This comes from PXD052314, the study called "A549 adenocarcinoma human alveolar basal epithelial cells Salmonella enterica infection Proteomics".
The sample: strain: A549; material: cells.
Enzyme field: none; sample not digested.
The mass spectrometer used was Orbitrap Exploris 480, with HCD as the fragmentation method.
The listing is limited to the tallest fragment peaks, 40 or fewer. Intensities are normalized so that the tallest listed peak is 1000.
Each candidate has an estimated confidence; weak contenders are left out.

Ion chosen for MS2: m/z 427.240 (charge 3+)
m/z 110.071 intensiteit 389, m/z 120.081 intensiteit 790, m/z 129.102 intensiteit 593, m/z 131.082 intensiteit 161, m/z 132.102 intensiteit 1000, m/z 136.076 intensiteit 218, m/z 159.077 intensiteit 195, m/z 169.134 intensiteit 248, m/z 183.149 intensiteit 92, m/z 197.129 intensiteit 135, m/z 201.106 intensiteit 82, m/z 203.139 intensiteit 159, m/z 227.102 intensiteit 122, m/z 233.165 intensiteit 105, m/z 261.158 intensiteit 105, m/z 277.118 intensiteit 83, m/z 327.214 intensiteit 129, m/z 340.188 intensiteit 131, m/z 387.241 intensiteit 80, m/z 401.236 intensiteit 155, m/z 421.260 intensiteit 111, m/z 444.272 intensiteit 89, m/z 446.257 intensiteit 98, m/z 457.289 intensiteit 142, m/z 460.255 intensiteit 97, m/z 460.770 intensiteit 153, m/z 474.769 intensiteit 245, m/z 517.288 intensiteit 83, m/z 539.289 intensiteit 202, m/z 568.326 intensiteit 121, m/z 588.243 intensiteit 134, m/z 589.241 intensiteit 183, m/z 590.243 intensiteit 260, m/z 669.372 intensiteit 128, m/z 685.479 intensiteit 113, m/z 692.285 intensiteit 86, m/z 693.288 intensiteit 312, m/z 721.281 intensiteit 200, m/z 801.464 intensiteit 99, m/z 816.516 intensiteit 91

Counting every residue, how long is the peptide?
Length: 11 residues.

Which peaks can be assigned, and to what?
m/z 132.10: y1
m/z 203.14: y2
m/z 197.13: b2
m/z 801.46: b7
m/z 401.24: b7++
m/z 474.77: b8++
m/z 539.29: b9++
m/z 444.27: b4-H2O
m/z 169.13: a2
m/z 227.10: int(PE)
m/z 233.17: int(LF-CO)
m/z 261.16: int(LF)
m/z 277.12: int(FE)
m/z 340.19: int(PEL)
m/z 110.07: imm(H)
m/z 120.08: imm(F)

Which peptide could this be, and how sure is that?
PVKHPELFEAL [99%]